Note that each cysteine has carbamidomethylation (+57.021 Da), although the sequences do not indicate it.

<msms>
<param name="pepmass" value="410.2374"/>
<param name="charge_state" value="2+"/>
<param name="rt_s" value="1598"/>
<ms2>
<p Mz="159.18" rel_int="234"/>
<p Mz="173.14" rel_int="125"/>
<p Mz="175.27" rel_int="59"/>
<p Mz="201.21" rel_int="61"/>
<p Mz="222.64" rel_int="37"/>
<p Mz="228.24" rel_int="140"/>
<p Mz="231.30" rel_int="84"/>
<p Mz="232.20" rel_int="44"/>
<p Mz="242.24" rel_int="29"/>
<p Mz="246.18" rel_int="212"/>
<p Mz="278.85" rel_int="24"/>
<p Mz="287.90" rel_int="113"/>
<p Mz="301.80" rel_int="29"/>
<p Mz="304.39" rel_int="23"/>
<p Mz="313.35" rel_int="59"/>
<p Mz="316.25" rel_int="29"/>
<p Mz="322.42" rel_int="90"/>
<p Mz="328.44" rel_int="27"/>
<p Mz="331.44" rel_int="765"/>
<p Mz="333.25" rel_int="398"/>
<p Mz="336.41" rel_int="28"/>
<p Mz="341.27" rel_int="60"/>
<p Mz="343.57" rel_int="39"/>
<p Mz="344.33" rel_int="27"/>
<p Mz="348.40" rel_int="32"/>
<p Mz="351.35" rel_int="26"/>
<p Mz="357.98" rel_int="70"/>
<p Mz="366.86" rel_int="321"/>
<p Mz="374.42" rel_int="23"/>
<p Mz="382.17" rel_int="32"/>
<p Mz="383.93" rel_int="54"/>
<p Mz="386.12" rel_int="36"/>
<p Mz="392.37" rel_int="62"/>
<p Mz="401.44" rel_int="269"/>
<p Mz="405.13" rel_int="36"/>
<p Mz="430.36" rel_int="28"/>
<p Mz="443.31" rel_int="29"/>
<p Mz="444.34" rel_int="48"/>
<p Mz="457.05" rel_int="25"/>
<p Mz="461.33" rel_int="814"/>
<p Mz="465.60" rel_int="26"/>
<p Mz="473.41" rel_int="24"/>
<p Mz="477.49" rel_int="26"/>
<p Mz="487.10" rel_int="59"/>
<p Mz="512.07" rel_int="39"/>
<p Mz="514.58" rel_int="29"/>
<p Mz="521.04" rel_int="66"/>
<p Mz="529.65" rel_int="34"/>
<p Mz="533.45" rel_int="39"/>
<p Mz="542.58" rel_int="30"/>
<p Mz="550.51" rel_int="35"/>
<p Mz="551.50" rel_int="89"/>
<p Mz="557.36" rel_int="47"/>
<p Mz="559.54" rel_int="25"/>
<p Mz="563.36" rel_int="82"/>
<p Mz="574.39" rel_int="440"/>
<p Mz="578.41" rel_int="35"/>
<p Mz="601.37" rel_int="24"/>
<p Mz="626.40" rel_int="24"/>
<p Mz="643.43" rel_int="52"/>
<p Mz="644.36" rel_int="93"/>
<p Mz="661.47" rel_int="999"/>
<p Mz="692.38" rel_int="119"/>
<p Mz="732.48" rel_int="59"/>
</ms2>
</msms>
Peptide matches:
1) SASLKTGR - confident, 99%
Modified residues: none | Formula: C33H62N12O12 | From protein: Microtubule-associated protein 1A isoform X1 (MAP1A, A0ABM5EWX5) | Location: 2082-2089 | Species: Pogona vitticeps | Stretches of unproven order: none
Peak labels: 661.47 is y6+ | 461.33 is y4+ | 331.44 is y6++ | 574.39 is y5+ | 333.25 is y3+ | 366.86 is y7++ | 401.44 is precursor-H2O++ | 159.18 is b2+ | 246.18 is b3+ | 228.24 is b3-H2O+ | 287.90 is y5++ | 644.36 is y6-NH3+ | 322.42 is y6-H2O++ | 231.30 is y4++ | 341.27 is b4-H2O+ | 175.27 is y1+ | 732.48 is y7+ | 643.43 is y6-H2O+ | 444.34 is y4-NH3+ | 557.36 is y5-NH3+ | 232.20 is y2+ | 443.31 is y4-H2O+ | 316.25 is y3-NH3+

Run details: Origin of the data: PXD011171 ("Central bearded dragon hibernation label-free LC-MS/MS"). Sample origin: Pogona vitticeps. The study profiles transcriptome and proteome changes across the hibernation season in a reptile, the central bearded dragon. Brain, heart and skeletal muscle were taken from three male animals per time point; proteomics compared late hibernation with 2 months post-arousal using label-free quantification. The digest was prepared with trypsin. The spectra were recorded on Orbitrap Fusion Lumos. Expect fragment mass errors of up to 0.5 m/z.